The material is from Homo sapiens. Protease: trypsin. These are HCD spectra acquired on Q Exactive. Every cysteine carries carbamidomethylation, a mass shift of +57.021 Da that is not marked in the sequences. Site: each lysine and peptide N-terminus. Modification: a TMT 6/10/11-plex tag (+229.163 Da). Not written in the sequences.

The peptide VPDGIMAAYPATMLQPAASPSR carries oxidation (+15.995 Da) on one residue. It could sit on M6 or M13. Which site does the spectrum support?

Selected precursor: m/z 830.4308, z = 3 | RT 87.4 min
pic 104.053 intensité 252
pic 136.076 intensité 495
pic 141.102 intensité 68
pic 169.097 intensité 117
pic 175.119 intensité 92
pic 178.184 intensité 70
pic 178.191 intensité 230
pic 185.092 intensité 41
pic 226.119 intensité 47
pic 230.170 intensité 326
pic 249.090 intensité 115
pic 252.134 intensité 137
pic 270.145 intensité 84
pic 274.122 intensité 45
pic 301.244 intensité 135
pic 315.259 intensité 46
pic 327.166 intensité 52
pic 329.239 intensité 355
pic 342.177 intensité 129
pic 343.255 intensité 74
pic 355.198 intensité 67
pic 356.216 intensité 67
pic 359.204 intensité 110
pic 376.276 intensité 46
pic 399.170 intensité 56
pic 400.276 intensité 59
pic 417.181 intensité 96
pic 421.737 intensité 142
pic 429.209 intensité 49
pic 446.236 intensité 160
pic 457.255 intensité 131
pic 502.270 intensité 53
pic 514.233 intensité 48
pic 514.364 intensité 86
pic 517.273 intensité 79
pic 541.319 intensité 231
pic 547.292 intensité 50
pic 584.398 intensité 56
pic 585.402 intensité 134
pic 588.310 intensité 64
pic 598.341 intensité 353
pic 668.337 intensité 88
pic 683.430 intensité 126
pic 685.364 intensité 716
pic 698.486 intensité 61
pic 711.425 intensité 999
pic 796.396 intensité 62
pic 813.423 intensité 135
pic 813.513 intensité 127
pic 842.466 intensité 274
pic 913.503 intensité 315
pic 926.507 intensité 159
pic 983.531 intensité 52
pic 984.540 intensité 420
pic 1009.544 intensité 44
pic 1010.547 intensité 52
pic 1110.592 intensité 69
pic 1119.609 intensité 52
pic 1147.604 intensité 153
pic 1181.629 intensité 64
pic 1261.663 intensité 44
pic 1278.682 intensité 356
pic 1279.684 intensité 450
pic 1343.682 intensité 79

M13 accounts for b6 at 842.466, b7 at 913.503 and b8 at 984.540, which M6 cannot do. The answer is M13, corresponding to VPDGIMAAYPATM[+15.9949]LQPAASPSR.

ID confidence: secure
Fragment assignments: imm M = 104.05, imm Y = 136.08, int(PA-CO) = 141.10, int(PA) = 169.10, y1 = 175.12, int(SP) = 185.09, int(QP) = 226.12, tag ion = 230.17, int(TM[+15.9949]) = 249.09, int(PAT-H2O) = 252.13, int(PAT) = 270.15, int(MAA) = 274.12, a1 = 301.24, int(PAAS) = 327.17, b1 = 329.24, y3-NH3 = 342.18, y3 = 359.20, int(DGIM) = 417.18, y4-NH3 = 429.21, y4 = 446.24, int(PDGIM) = 514.23, y5 = 517.27, b3 = 541.32, y6 = 588.31, b4 = 598.34, y7-NH3 = 668.34, a5 = 683.43, y7 = 685.36, b5 = 711.43, y8-NH3 = 796.40, y8 = 813.42, b6 = 842.47, b7 = 913.50, y9 = 926.51, b8 = 984.54, y10-CH4SO = 1009.54, y10-CH4SO+i = 1010.55, y11-CH4SO = 1110.59, a9 = 1119.61, b9 = 1147.60, y12-CH4SO = 1181.63, y13-CH4SO = 1278.68, y13-CH4SO+i = 1279.68